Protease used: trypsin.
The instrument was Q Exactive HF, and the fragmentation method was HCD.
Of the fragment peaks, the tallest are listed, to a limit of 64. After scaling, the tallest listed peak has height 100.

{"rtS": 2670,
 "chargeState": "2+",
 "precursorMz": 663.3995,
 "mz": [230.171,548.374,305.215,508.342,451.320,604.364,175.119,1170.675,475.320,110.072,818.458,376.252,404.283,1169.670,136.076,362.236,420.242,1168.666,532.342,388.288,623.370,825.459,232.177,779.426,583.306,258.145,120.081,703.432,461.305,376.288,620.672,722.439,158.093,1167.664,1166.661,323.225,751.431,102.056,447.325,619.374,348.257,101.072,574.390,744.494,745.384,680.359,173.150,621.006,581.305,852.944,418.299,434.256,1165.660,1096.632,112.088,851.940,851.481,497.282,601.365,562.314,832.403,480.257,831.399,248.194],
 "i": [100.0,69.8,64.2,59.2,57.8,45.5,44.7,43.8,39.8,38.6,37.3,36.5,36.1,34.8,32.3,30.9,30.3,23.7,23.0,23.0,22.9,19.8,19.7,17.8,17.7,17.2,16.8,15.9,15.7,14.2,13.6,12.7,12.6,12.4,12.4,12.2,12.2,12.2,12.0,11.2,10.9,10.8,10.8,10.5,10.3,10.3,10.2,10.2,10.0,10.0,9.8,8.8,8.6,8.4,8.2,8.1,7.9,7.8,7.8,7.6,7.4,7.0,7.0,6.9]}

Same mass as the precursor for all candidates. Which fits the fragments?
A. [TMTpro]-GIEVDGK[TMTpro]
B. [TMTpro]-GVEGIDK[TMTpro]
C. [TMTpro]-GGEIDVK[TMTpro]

Best fit: A
Count of matched b and y ions: 10 for A, 3 for B and 2 for C.

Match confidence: 0.99
Annotated peaks:
102.056,immonium E
305.215,intact tag
362.236,b1
447.325,a2
451.320,y1
475.320,b2
508.342,y2
604.364,b3
623.370,y3
703.432,b4
722.439,y4
818.458,b5
851.481,y5